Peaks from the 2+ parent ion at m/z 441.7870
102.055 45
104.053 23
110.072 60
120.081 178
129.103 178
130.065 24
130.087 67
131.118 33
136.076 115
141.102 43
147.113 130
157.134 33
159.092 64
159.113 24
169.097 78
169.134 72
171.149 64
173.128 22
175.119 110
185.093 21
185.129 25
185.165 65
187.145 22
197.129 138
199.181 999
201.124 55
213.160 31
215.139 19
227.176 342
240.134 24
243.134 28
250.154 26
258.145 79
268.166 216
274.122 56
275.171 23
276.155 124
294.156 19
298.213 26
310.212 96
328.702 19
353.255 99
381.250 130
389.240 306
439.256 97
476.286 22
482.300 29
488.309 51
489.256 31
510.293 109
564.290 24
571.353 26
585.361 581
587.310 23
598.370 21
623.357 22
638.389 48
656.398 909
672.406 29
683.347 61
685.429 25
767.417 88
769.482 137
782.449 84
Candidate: LIAPVIEK - 99%
Modifications: none | Calculated monoisotopic mass: 881.5586 Da | Precursor mass error: +1.0 ppm | Matched intensity: 75% | Cleavages seen: 7 of 7 | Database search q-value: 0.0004 | From protein: Intraflagellar transport protein IFT88, putative (Tb11.55.0006, Q386Y0)
Fragment matches: 102.055 (immonium E); 129.103 (y1-H2O); 130.087 (y1-NH3); 141.102 (int(AP-CO)); 147.113 (y1); 157.134 (int(IA-CO)); 169.097 (int(AP)); 169.134 (int(PV-CO)); 185.129 (int(IA)); 185.165 (int(VI-CO)); 197.129 (int(PV)); 199.181 (a2); 213.160 (int(VI)); 215.139 (int(IE-CO)); 227.176 (b2); 243.134 (int(IE)); 258.145 (y2-H2O); 268.166 (int(APV)); 276.155 (y2); 298.213 (b3); 310.212 (int(PVI)); 328.702 (y6 2+); 381.250 (int(IAPV)); 389.240 (y3); 439.256 (int(PVIE)); 488.309 (y4); 585.361 (y5); 638.389 (y6-H2O); 656.398 (y6); 769.482 (y7)

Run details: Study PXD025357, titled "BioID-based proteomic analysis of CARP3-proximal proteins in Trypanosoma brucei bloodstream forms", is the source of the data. Sample source (organism): Trypanosoma brucei. Protease: trypsin. Data acquired on Q Exactive. These are deconvoluted peaks, so an ion of higher charge, the precursor included, can appear at its 1+ m/z.